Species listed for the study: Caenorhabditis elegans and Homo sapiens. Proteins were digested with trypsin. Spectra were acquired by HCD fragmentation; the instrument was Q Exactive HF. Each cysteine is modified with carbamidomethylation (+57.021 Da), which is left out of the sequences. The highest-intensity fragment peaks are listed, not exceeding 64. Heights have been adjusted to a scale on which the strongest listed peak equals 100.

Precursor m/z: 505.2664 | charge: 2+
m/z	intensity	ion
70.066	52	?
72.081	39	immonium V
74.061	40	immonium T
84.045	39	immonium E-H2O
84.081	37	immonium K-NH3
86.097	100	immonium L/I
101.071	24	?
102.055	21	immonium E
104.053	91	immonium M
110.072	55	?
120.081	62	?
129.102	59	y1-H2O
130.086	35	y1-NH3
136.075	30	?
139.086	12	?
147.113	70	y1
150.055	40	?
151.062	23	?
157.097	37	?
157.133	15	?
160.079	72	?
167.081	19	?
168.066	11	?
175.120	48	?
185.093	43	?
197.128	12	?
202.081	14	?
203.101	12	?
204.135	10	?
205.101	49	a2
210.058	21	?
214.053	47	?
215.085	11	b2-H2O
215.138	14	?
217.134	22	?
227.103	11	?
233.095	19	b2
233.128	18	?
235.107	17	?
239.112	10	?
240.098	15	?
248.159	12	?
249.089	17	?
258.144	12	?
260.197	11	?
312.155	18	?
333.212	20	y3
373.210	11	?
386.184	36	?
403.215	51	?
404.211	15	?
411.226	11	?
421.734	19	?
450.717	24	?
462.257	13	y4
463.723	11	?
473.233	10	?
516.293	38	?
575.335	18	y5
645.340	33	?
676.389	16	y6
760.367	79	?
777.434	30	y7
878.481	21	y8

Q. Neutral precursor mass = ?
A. A neutral mass of 1008.518 Da follows from (m/z − 1.00728) × 2.

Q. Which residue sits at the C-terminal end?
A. That is lysine (K).

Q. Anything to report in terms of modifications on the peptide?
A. Nope.

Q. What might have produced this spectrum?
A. MTTTLESVK
Match confidence: firm
Could also be: none

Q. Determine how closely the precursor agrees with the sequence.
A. The computed m/z is 505.2654; the error is therefore +2.1 ppm.